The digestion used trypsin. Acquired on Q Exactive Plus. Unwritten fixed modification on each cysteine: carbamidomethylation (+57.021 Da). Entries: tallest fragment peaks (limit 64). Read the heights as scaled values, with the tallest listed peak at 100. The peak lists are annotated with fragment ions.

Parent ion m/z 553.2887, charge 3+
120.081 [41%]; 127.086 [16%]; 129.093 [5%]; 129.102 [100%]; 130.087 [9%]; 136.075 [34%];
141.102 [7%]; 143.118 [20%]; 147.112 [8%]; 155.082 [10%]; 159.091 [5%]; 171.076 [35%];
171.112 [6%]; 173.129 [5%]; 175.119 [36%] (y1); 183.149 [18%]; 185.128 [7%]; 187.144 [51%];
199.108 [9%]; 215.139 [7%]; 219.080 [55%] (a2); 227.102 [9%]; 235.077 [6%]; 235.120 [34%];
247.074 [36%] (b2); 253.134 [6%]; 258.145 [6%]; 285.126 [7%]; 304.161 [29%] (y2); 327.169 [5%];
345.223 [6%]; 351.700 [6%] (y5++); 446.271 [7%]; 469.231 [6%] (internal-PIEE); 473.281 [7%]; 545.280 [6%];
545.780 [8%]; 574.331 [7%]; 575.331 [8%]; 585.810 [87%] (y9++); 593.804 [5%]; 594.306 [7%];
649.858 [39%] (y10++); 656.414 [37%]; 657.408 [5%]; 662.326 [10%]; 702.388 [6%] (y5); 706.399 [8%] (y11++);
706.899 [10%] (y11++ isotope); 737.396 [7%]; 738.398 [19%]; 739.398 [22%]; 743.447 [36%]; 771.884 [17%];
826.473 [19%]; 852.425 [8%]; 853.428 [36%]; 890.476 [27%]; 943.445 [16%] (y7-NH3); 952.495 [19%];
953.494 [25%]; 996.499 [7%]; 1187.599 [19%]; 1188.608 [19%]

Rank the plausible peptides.
DMIKPIEEIREER (very high, 98%)

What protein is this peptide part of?
DNA helicase (PBANKA_0803100, A0A509AJ17), residues 168 to 180.

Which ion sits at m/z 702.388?
For m/z 702.388, the assignment is y5: the last 5 residues (IREER), charge 1+.

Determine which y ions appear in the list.
y1, y2, y5, y9, y10 and y11.